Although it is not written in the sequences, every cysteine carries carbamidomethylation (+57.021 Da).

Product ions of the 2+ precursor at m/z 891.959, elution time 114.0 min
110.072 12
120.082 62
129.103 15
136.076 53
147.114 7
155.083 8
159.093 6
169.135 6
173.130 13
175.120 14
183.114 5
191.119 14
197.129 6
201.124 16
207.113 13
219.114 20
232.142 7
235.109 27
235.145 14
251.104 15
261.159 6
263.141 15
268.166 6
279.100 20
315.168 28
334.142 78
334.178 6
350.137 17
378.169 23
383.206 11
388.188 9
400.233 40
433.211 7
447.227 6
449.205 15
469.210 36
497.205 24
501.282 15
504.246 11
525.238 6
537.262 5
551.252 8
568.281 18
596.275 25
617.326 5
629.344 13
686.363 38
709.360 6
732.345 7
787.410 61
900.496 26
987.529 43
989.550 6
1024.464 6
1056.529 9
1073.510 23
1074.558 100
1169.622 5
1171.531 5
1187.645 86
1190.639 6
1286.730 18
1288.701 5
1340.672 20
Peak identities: 120.082: imm(F), 136.076: imm(Y), 173.130: internal-IS-CO, 175.120: y_1, 183.114: internal-IS-H2O, 191.119: a_2, 201.124: internal-IS, 219.114: b_2, 232.142: y_2, 235.145: internal-YV-CO, 251.104: internal-DY-CO, 263.141: internal-YV, 279.100: internal-DY, 334.142: b_3, 350.137: internal-ADY, 378.169: internal-DYV, 383.206: y_4-NH3, 400.233: y_4, 449.205: internal-ADYV, 469.210: a_4, 497.205: b_4, 501.282: y_5, 568.281: a_5, 596.275: b_5, 629.344: y_7, 686.363: y_8, 709.360: b_6, 787.410: y_9, 900.496: y_10, 987.529: y_11, 1074.558: y_12, 1187.645: y_13
Suggested sequence: FADYVISSLTGGATPAGR
P(correct): 0.99
Could also be: none
Modifications: none; Formula: C79H123N21O26; Calculated mass: 1781.8948 Da; Matched intensity: 75%; Organism: Candida albicans; Observed mass: 1781.903 Da
Probable co-eluting peptide: YAVYDFEYDIGGGEGK, charge 2, m/z 891.90; its peaks: 147.114: y_1, 235.109: b_2, 334.178: b_3, 504.246: y_6, 617.326: y_7, 1024.464: y_10, 1171.531: y_11

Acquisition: The biological material was derived from Candida albicans. The sample: material: isolated mitochondria; extract: FASP trypsin digest. Protease: trypsin. Note that the data were acquired on LTQ Orbitrap Elite with HCD fragmentation.